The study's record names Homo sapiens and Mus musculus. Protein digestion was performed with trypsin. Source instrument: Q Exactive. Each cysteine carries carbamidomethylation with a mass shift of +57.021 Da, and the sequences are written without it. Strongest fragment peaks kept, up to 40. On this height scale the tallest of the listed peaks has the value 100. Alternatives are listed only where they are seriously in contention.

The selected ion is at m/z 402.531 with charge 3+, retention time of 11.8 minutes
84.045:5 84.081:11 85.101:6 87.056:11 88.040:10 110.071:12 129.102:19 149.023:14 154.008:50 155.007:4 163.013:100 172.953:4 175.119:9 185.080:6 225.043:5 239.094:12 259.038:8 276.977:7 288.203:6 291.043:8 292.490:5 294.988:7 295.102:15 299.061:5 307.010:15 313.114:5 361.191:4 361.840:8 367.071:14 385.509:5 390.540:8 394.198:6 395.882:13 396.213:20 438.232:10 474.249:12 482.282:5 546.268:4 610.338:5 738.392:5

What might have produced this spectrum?
NSEHQQGHLR
Probability: 99%

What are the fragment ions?
E-H2O immonium (84.045), a1 (87.056), H immonium (110.071), y1 (175.119), y2 (288.203), y7 3+ (292.490), b3-H2O (313.114), y6-NH3 2+ (361.191), y7 2+ (438.232), y4 (482.282), y9 2+ (546.268), y5 (610.338), y6 (738.392)